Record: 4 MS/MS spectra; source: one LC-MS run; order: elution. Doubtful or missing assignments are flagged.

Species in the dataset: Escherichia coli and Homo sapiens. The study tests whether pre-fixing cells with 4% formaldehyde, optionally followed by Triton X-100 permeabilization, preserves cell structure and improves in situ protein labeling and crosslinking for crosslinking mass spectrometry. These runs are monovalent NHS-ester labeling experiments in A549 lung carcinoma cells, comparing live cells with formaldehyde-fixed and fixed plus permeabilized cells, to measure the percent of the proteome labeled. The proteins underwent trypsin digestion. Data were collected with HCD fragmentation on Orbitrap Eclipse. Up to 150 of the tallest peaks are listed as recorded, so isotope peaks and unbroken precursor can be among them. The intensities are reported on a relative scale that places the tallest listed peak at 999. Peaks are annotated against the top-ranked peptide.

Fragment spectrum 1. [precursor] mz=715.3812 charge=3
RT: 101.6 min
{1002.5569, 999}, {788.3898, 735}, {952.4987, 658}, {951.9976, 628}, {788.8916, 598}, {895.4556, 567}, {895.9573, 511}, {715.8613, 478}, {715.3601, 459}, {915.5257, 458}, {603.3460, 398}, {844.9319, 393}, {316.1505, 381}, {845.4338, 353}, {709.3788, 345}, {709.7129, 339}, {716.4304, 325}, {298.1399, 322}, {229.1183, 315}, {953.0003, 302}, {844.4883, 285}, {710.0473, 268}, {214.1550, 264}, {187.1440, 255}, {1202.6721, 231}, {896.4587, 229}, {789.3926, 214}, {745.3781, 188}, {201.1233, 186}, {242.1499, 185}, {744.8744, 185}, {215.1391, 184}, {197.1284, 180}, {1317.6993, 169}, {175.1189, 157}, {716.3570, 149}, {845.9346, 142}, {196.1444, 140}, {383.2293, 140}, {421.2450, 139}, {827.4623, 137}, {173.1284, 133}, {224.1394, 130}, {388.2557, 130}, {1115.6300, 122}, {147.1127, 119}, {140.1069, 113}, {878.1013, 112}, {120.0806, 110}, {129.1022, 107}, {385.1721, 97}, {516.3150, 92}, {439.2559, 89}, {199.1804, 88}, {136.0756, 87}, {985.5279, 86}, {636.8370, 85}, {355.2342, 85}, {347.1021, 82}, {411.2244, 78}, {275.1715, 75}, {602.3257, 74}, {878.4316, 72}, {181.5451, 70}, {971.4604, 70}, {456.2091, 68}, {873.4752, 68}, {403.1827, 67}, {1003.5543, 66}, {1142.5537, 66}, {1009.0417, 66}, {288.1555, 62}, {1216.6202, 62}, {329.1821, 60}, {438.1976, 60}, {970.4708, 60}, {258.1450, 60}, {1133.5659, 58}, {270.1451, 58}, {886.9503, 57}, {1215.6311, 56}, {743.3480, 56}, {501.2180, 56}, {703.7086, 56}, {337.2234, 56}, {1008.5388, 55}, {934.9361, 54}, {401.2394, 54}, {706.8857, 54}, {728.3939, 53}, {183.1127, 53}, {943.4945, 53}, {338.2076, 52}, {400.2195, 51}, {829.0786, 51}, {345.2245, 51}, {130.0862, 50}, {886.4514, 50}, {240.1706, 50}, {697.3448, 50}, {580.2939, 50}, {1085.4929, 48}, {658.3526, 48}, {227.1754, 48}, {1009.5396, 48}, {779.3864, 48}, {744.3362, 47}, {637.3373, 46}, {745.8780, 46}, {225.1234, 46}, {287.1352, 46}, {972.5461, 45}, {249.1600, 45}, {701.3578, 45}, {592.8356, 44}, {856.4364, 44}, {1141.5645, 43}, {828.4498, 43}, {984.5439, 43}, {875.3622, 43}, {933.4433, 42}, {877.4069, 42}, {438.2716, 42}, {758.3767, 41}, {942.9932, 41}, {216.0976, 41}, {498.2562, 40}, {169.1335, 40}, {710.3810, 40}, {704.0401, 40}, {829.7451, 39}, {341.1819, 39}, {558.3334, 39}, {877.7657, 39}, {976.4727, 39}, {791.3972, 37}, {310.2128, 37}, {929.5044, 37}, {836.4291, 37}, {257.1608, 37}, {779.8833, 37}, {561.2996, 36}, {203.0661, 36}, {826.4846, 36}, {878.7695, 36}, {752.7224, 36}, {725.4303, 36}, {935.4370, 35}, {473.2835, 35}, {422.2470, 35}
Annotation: 175.1189 -> y1+ | 473.2835 -> y3+ | 602.3257 -> y4+ | 580.2939 -> y9++ | 636.8370 -> y10++ | 701.3578 -> y11++ | 744.8744 -> y12++ | 788.3898 -> y13++ | 844.9319 -> y14++ | 895.4556 -> y15++ | 951.9976 -> y16++ | 1008.5388 -> y17++ | 242.1499 -> b2+ | 355.2342 -> b3+ | 836.4291 -> b15++ | 1141.5645 -> y9-H2O+ | 1142.5537 -> y9-NH3+ | 779.3864 -> y13-H2O++ | 886.4514 -> y15-H2O++ | 942.9932 -> y16-H2O++ | 224.1394 -> b2-H2O+ | 225.1234 -> b2-NH3+ | 337.2234 -> b3-H2O+ | 338.2076 -> b3-NH3+ | 438.2716 -> b4-H2O+ | 439.2559 -> b4-NH3+ | 214.1550 -> a2+ | 709.3788 -> precursor-H2O+++ | 270.1451 -> internal-LSS-H2O | 287.1352 -> internal-SQA | 288.1555 -> internal-LSS | 329.1821 -> internal-LSQ | 400.2195 -> internal-LSQA | 637.3373 -> y10++ M+1 | 709.7129 -> precursor-H2O+++ M+1 | 710.0473 -> precursor-H2O+++ M+2 | 710.3810 -> precursor-H2O+++ M+3 | 745.3781 -> y12++ M+1 | 745.8780 -> y12++ M+2 | 779.8833 -> y13-H2O++ M+1 | 788.8916 -> y13++ M+1 | 789.3926 -> y13++ M+2 | 845.4338 -> y14++ M+1 | 845.9346 -> y14++ M+2 | 886.9503 -> y15-H2O++ M+1 | 895.9573 -> y15++ M+1 | 896.4587 -> y15++ M+2 | 943.4945 -> y16-H2O++ M+1 | 952.4987 -> y16++ M+1 | 953.0003 -> y16++ M+2 | 1009.0417 -> y17++ M+1 | 1009.5396 -> y17++ M+2
Candidate: QLLTLSSELSQARDENK[+56.0262]R [0.90]
Chemical formula: C89H154N28O33
Monoisotopic mass: 2143.1233 Da
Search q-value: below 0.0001
Source protein: Ezrin (EZR, P15311)
Position in protein: 530-547
Protein's organism: Homo sapiens

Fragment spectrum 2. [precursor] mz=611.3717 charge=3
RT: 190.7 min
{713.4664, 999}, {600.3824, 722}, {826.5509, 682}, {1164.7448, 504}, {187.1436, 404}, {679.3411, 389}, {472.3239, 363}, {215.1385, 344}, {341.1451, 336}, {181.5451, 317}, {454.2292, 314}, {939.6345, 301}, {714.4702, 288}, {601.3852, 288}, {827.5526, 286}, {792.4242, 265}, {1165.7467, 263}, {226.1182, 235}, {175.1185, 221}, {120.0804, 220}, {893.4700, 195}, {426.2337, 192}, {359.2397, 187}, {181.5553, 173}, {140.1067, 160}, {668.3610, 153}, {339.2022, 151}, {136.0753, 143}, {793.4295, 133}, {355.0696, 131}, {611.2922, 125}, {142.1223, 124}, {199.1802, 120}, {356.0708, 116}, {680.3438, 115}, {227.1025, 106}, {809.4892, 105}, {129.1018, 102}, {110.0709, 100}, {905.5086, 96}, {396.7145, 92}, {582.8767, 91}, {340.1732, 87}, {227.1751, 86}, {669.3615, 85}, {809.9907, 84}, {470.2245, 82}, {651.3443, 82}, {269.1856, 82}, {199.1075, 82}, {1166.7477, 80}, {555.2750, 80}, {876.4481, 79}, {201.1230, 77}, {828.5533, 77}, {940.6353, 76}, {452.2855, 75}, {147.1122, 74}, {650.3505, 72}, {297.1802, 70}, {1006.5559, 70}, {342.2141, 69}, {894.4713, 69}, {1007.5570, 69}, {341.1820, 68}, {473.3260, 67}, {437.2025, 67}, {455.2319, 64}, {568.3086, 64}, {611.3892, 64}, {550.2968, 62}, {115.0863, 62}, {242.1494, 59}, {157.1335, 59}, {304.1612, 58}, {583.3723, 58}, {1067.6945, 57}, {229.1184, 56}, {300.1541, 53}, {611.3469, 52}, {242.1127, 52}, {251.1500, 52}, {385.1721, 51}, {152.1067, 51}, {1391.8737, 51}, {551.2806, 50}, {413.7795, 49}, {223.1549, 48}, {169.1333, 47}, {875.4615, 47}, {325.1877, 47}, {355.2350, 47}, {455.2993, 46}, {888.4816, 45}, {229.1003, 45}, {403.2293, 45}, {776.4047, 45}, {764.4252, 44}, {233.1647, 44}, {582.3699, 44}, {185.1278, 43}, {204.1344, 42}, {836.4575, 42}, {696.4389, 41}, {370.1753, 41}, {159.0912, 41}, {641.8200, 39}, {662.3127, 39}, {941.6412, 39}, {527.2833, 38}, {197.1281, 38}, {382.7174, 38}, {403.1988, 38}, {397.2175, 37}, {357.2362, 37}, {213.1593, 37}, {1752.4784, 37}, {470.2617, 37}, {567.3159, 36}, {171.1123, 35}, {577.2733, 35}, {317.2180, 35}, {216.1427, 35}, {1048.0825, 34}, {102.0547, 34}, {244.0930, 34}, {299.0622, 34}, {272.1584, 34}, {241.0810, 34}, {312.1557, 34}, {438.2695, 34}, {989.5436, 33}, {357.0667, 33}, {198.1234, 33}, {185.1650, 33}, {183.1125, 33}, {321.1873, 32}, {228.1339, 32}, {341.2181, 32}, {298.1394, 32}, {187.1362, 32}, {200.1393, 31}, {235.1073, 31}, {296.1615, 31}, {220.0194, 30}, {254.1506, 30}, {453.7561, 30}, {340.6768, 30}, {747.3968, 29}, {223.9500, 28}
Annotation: 175.1185 -> y1+ | 359.2397 -> y2+ | 472.3239 -> y3+ | 600.3824 -> y4+ | 713.4664 -> y5+ | 357.2362 -> y5++ | 826.5509 -> y6+ | 413.7795 -> y6++ | 939.6345 -> y7+ | 1067.6945 -> y8+ | 1164.7448 -> y9+ | 582.8767 -> y9++ | 1391.8737 -> y11+ | 696.4389 -> y11++ | 809.4892 -> y13++ | 215.1385 -> b2+ | 555.2750 -> b5+ | 668.3610 -> b6+ | 893.4700 -> b8+ | 1006.5559 -> b9+ | 342.2141 -> y2-NH3+ | 455.2993 -> y3-NH3+ | 582.3699 -> y4-H2O+ | 197.1281 -> b2-H2O+ | 650.3505 -> b6-H2O+ | 747.3968 -> b7-H2O+ | 875.4615 -> b8-H2O+ | 876.4481 -> b8-NH3+ | 187.1436 -> a2+ | 527.2833 -> a5+ | 171.1123 -> internal-TP-CO | 198.1234 -> internal-PQ-CO | 199.1075 -> internal-TP | 199.1802 -> internal-IL-CO | 200.1393 -> internal-NL-CO | 226.1182 -> internal-PQ | 227.1025 -> internal-PE | 227.1751 -> internal-IL | 228.1339 -> internal-NL | 242.1494 -> internal-QI | 244.0930 -> internal-EN | 325.1877 -> internal-NLP | 339.2022 -> internal-LPQ | 341.1451 -> internal-PEN | 355.2350 -> internal-QIL | 452.2855 -> internal-LPQI | 454.2292 -> internal-PENL | 551.2806 -> internal-PENLP | 679.3411 -> internal-PENLPQ | 102.0547 -> E immonium | 216.1427 -> b2+ M+1 | 455.2319 -> internal-PENL M+1 | 473.3260 -> y3+ M+1 | 601.3852 -> y4+ M+1 | 669.3615 -> b6+ M+1 | 680.3438 -> internal-PENLPQ M+1 | 714.4702 -> y5+ M+1 | 809.9907 -> y13++ M+1 | 827.5526 -> y6+ M+1 | 828.5533 -> y6+ M+2 | 894.4713 -> b8+ M+1 | 940.6353 -> y7+ M+1 | 941.6412 -> y7+ M+2 | 1007.5570 -> b9+ M+1 | 1165.7467 -> y9+ M+1 | 1166.7477 -> y9+ M+2
Candidate: ITPENLPQILLQLK[+56.0262]R [0.90]
Chemical formula: C84H146N22O23
Monoisotopic mass: 1831.0931 Da
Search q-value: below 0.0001
Source protein: Matrin-3 (MATR3, P43243)
Position in protein: 133-147
Protein's organism: Homo sapiens

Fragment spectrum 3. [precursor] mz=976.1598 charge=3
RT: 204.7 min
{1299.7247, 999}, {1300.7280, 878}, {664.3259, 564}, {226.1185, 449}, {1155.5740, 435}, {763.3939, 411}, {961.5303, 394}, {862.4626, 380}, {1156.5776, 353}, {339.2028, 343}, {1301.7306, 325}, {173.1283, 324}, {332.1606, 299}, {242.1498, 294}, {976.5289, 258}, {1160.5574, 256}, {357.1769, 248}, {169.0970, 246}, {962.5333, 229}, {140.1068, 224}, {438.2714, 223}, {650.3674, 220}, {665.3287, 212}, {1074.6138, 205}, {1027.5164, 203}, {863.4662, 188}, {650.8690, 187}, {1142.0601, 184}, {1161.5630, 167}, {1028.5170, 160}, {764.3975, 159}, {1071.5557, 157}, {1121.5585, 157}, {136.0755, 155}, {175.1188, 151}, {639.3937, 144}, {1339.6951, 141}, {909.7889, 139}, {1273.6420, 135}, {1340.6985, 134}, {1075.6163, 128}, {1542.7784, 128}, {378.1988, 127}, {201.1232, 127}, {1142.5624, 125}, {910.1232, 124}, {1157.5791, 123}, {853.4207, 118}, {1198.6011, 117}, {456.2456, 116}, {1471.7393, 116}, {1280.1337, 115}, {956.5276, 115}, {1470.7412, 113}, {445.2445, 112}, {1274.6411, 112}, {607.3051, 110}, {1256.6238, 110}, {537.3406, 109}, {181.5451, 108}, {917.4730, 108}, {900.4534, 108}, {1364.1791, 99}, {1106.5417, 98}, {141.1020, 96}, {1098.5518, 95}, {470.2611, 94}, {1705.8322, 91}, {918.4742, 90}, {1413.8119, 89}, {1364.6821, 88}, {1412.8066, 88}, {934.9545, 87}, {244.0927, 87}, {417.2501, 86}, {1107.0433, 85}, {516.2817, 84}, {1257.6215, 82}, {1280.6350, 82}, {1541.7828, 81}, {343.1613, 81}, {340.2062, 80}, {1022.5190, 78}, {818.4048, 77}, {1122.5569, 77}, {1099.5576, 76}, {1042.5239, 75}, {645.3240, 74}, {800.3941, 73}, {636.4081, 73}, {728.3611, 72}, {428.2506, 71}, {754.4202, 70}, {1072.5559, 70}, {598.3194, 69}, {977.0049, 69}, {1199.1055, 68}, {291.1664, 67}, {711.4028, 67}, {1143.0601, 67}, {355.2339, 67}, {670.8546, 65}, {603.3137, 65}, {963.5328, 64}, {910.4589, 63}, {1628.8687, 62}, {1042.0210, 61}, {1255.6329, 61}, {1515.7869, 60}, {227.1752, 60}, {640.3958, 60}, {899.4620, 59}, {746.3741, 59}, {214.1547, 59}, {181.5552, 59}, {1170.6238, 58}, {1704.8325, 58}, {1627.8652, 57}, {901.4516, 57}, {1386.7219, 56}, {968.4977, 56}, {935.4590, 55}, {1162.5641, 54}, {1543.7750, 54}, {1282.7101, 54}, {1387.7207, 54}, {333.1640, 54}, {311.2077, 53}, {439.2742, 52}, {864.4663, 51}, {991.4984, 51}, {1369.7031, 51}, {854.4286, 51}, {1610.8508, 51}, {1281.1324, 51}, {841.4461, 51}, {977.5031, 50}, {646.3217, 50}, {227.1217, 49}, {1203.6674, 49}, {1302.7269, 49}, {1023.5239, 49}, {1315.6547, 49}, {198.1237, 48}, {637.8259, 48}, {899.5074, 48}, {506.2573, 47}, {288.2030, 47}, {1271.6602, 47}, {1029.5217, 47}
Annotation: 175.1188 -> y1+ | 288.2030 -> y2+ | 639.3937 -> y5+ | 754.4202 -> y6+ | 1027.5164 -> y9+ | 1098.5518 -> y10+ | 1155.5740 -> y11+ | 1339.6951 -> y12+ | 1470.7412 -> y13+ | 1541.7828 -> y14+ | 1704.8325 -> y15+ | 201.1232 -> b2+ | 173.1283 -> a2+ | 136.0755 -> Y immonium | 640.3958 -> y5+ M+1 | 1028.5170 -> y9+ M+1 | 1029.5217 -> y9+ M+2 | 1099.5576 -> y10+ M+1 | 1156.5776 -> y11+ M+1 | 1157.5791 -> y11+ M+2 | 1340.6985 -> y12+ M+1 | 1471.7393 -> y13+ M+1 | 1542.7784 -> y14+ M+1 | 1543.7750 -> y14+ M+2 | 1705.8322 -> y15+ M+1
Candidate: SIPAYLAETLYYAMK[+56.0262]GAGTDDHTLIR [0.40]; alternatively anything else [0.60]

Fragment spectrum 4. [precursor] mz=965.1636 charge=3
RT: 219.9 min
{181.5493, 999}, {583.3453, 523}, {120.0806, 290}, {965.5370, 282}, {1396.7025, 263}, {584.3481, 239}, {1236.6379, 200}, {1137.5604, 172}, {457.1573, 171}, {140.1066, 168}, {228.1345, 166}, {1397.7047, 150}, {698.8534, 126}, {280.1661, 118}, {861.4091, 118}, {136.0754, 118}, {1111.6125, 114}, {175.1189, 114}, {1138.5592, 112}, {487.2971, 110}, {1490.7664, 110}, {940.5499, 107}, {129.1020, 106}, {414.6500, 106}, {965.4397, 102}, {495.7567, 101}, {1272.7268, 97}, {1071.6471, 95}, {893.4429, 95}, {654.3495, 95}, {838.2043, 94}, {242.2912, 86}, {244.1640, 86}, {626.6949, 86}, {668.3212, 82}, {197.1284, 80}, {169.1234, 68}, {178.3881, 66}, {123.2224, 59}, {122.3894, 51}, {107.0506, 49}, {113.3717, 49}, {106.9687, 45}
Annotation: 583.3453 -> y5+ | 940.5499 -> y8+ | 1396.7025 -> y12+ | 698.8534 -> y12++ | 893.4429 -> b7+ | 495.7567 -> b8++ | 1137.5604 -> b9+ | 1236.6379 -> b10+ | 129.1020 -> y1-H2O+ | 457.1573 -> internal-PEDD | 120.0806 -> F immonium | 584.3481 -> y5+ M+1 | 1138.5592 -> b9+ M+1 | 1397.7047 -> y12+ M+1
Candidate: LFGFK[+56.0262]EDPFVFIPEDDPLFPPIEK at M+1 [0.40]; alternatively anything else [0.60]